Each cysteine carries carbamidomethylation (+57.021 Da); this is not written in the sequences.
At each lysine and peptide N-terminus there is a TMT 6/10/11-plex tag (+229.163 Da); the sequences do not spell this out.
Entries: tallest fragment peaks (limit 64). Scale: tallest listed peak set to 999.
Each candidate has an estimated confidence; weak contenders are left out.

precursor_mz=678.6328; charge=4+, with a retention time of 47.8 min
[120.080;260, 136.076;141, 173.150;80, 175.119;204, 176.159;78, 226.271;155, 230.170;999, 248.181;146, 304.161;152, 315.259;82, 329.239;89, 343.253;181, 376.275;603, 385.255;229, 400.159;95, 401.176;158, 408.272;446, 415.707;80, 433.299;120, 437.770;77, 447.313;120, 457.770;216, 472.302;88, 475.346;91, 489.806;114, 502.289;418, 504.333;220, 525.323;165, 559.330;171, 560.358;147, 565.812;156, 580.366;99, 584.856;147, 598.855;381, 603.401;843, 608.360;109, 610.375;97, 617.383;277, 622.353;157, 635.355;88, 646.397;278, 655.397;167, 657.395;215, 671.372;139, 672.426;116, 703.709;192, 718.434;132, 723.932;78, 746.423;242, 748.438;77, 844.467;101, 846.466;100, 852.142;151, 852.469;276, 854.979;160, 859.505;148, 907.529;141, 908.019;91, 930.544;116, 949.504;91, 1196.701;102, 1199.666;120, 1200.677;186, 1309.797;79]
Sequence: LKDYAFIHFDERDGAVK - 99%
Modified residues: only the fixed ones | Matched intensity: 53% | Protein match: Heterogeneous nuclear ribonucleoprotein Q (SYNCRIP, O60506) | Residues: 370-386 | Species: Homo sapiens | Residues the ladder does not order: K2-D3, F9-D10, G14-A15
Ions assigned:
376.28 → y1
475.35 → y2
603.40 → y4
718.43 → y5
437.77 → y6²⁺
502.29 → y7²⁺
343.25 → b1
408.27 → b3²⁺
489.81 → b4²⁺
525.32 → b5²⁺
1196.70 → b6
598.86 → b6²⁺
1309.80 → b7
655.40 → b7²⁺
723.93 → b8²⁺
854.98 → b10²⁺
703.71 → b13³⁺
646.40 → b7-H2O²⁺
846.47 → b10-NH3²⁺
315.26 → a1
400.16 → HFD internal
401.18 → DER internal
120.08 → immonium F
136.08 → immonium Y
230.17 → intact tag

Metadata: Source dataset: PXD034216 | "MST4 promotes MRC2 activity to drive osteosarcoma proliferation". Organism of origin: Homo sapiens. Cell pellets lysed in SDT buffer, FASP trypsin digestion, TMT 6-plex labelling, high-pH reverse-phase fractionation, nanoLC C18 separation, Orbitrap data-dependent top10 HCD acquisition in positive mode. Sample conditions: strain: SaOS-2; material: osteosarcoma cells; tmt mix: MST4 overexpression and empty vector control, three replicates each. The peptides result from digestion with trypsin. For these measurements the instrument was Orbitrap Fusion and fragmentation was done by HCD.